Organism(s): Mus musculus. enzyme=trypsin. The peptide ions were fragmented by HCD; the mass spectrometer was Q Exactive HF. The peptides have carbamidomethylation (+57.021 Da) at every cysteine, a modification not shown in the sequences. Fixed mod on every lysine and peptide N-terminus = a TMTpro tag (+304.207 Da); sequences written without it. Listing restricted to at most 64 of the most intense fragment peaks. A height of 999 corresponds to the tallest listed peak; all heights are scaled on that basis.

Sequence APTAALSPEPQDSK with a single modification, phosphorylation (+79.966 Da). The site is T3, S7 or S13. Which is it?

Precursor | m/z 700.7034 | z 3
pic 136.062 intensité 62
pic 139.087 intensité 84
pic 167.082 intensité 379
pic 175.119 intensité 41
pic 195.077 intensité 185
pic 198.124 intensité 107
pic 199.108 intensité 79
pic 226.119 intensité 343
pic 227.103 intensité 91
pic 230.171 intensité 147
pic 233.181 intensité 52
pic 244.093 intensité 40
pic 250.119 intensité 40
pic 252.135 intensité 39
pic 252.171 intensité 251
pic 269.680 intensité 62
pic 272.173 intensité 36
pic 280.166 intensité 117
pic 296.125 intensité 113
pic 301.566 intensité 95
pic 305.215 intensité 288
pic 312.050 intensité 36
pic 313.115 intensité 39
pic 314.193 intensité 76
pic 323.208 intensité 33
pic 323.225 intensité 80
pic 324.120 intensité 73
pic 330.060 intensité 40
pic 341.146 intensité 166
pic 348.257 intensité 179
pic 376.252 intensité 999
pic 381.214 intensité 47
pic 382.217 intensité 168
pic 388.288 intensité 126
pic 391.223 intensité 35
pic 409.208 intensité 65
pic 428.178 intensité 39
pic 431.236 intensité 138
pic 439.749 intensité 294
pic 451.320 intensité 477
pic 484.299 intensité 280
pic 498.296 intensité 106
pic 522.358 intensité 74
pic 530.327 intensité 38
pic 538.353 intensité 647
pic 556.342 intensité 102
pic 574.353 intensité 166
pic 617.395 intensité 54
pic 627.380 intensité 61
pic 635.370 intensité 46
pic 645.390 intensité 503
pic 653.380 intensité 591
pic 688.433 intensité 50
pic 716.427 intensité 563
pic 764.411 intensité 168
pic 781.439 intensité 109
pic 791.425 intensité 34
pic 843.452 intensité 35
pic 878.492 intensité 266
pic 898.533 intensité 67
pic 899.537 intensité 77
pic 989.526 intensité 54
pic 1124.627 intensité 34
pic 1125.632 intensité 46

The site turns out to be S7: APTAALS[Phospho]PEPQDSK. Localization to S7 is in line with b3 at 574.353, b4 at 645.390 and b5 at 716.427; localization to T3 is not. What is seen for y5^2+ at 439.749, y2 at 538.353 and y3 at 653.380 fits S7 and does not fit S13.

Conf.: 99%
Ions assigned:
451.320 → y1
538.353 → y2
269.680 → y2^2+
653.380 → y3
781.439 → y4
391.223 → y4^2+
878.492 → y5
439.749 → y5^2+
376.252 → b1
574.353 → b3
645.390 → b4
716.427 → b5
635.370 → y3-H2O
764.411 → y4-NH3
382.217 → y4-H2O^2+
431.236 → y5-NH3^2+
989.526 → y6-H2O
556.342 → b3-H2O
627.380 → b4-H2O
898.533 → b7-H3PO4
1124.627 → b9-H3PO4
348.257 → a1
617.395 → a4
688.433 → a5
198.124 → internal PQ-CO
199.108 → internal PT
226.119 → internal PQ
227.103 → internal PE
244.093 → internal QD
341.146 → internal PQD
428.178 → internal PQDS
305.215 → intact tag
899.537 → b7-H3PO4 isotope
1125.632 → b9-H3PO4 isotope